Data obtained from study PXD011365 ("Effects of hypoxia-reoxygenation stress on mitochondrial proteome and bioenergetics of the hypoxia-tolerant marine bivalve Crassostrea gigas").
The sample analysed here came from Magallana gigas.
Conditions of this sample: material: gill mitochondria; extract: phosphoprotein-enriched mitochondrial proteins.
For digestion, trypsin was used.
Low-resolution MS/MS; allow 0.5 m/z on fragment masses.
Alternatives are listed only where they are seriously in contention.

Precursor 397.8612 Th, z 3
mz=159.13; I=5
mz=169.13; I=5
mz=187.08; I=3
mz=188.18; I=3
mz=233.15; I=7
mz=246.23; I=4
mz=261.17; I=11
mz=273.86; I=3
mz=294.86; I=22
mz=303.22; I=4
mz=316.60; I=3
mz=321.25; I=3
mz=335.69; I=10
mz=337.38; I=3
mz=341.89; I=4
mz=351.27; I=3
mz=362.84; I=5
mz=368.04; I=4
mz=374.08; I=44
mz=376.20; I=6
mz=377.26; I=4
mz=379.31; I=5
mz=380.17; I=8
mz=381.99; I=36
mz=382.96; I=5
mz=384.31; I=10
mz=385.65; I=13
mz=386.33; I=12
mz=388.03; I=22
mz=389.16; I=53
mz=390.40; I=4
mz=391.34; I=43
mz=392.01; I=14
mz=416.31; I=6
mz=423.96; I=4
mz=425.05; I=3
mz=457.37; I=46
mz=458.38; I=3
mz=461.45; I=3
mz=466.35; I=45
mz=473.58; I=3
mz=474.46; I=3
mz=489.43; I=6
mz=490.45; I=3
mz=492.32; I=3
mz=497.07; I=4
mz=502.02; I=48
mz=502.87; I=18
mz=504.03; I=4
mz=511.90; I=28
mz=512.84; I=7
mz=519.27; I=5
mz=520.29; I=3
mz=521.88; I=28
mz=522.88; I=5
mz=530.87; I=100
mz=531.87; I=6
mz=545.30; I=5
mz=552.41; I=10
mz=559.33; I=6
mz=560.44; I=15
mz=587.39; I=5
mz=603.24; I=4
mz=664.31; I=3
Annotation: 246.23 (y2 +VK), 603.24 (y5 +NEN), 466.35 (y8^2 +LQS), 530.87 (y9^2 +E), 261.17 (b2 +ME), 374.08 (b3 +L), 502.02 (b4 +Q), 521.88 (y9-H2O^2), 392.01 (prec-H2O^3), 502.87 (b4 M+1)
Leading candidate: MELQSNENVK
Est. probability: 70%
Next best: MEEEKELQR (15%)
More than one peptide fits the precursor and some of the fragments.
Neutral mass: 1190.562 Da